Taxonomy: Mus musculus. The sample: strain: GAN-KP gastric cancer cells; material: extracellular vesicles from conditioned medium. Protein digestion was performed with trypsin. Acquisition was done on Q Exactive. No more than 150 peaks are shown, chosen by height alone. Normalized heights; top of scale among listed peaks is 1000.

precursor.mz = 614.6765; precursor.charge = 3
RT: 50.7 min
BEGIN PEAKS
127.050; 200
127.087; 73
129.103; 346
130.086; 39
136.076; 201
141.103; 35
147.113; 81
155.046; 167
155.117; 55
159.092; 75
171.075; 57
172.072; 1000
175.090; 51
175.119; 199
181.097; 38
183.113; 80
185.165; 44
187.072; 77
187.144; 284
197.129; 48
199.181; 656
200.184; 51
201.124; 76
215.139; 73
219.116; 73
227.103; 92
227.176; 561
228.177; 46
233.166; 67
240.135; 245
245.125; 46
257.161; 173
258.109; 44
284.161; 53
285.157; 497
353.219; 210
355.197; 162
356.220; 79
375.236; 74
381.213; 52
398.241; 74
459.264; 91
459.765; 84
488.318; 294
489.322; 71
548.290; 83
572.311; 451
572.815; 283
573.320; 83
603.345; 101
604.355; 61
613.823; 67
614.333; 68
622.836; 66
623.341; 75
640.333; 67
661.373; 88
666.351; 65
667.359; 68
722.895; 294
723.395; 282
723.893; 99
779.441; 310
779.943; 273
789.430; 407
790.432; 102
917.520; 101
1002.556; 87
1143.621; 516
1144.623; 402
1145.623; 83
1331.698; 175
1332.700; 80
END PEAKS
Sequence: GNIIISTPEKWDILSR 0.99
Chemical formula: C83H136N22O25
Calculated mass: 1841.0047 Da
Mass error: +1.6 ppm
Matched intensity: 74%
Bond coverage: 12 of 15
From protein: U5 small nuclear ribonucleoprotein 200 kDa helicase (Snrnp200, Q6P4T2)
Neutral mass: 1841.008 Da
Matched peaks: 155.05 [b2-17], 159.09 [Imm-W], 172.07 [b2], 175.12 [y1], 183.11 [int(IS-18)], 199.18 [int(II-28)], 200.18 [int(II-28) iso1], 201.12 [int(IS)], 227.10 [int(PE)], 227.18 [int(II)], 228.18 [int(II) iso1], 245.13 [y2-17], 257.16 [a3], 285.16 [b3], 355.20 [int(PEK)], 375.24 [y3], 381.21 [b4-17], 398.24 [b4], 459.26 [y7(2+)], 459.77 [y7(2+) iso1], 488.32 [y4], 489.32 [y4 iso1], 572.31 [y9(2+)], 572.82 [y9(2+) iso1], 573.32 [y9(2+) iso2], 603.35 [y5], 622.84 [y10(2+)], 623.34 [y10(2+) iso1], 666.35 [y11(2+)], 722.90 [y12(2+)], 723.40 [y12(2+) iso1], 723.89 [y12(2+) iso2], 779.44 [y13(2+)], 779.94 [y13(2+) iso1], 789.43 [y6], 790.43 [y6 iso1], 917.52 [y7], 1143.62 [y9], 1144.62 [y9 iso1], 1145.62 [y9 iso2], 1331.70 [y11], 1332.70 [y11 iso1]